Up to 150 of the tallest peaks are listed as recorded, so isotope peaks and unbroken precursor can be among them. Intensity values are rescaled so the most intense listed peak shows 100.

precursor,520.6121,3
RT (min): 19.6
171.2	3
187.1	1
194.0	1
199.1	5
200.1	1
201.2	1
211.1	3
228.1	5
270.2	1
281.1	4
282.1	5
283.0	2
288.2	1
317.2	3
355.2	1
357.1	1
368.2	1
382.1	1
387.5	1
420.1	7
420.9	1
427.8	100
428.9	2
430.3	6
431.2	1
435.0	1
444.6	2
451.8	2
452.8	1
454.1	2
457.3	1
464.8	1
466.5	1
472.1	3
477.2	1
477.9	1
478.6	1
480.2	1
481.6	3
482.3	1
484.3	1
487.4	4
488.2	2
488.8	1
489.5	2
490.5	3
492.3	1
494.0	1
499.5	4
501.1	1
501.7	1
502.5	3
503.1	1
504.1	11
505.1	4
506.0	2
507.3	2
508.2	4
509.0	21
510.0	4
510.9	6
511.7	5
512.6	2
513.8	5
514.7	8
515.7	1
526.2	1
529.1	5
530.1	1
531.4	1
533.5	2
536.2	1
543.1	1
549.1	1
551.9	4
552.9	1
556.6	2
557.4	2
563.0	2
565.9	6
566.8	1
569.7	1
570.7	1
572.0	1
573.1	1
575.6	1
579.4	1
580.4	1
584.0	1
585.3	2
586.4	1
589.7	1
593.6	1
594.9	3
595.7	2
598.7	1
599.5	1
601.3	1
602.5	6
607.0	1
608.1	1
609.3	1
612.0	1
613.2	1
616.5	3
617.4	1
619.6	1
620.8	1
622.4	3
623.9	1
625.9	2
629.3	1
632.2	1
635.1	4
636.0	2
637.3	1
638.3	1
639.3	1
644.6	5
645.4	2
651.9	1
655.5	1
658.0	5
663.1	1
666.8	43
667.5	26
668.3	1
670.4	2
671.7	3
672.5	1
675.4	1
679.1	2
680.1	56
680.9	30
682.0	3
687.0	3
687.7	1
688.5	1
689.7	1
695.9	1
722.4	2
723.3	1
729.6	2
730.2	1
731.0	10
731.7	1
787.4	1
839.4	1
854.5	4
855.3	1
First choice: VQEM[+15.9949]LREEVLAAR
Chance of being right: 0.99
Mods: oxidation on M4
Bonds covered: 6 of 12
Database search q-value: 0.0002
Protein: Cholesterol side-chain cleavage enzyme, mitochondrial (CYP11A1, O46515)
Residues: 347-359
Peak annotations: y(11)++ 666.8, b(4) 504.1, y(12)++ 731.0, y(4) 430.3, b(4) isotope 505.1, y(8)++ 472.1, b(10)++ 622.4, y(4) isotope 431.2

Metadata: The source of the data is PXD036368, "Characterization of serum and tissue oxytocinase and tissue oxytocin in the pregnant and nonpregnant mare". The sample under study is from Equus caballus. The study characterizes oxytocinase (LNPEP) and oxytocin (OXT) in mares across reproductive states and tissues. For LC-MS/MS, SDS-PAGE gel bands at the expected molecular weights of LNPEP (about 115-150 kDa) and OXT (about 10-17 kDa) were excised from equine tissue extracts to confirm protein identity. The proteins underwent trypsin digestion. Instrument for these spectra: Orbitrap Fusion. Fragment tolerance: 0.5 m/z.